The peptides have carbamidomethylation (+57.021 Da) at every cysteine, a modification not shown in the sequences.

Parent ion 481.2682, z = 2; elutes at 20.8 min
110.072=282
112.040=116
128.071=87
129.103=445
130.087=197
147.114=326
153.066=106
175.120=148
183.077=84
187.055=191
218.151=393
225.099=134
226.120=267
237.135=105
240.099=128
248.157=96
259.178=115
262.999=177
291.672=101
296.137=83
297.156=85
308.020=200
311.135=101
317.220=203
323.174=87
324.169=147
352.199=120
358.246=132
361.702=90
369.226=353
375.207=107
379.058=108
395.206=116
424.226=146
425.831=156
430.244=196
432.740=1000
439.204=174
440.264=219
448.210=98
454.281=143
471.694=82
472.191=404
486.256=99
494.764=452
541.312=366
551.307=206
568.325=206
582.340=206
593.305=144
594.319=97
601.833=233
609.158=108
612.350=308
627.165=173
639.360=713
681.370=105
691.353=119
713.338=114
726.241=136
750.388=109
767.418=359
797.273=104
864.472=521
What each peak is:
- 175.120: y1
- 369.226: y3
- 440.264: y4
- 568.325: y5
- 639.360: y6
- 767.418: y7
- 864.472: y8
- 432.740: y8 2+
- 323.174: b3
- 593.305: b6
- 352.199: y3-NH3
- 750.388: y7-NH3
- 424.226: y8-NH3 2+
- 297.156: PQA internal
Suggested sequence: PPQAQAPPR
How sure: 0.99
Other candidates: n/a
Formula: C42H68N14O12 | Mass error: +8.0 ppm | Bond coverage: 7 of 8 | Protein match: Drebrin (DBN1, Q16643) | Protein positions: 404-412

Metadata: The sample under study is from Homo sapiens. The spectra were recorded with HCD fragmentation.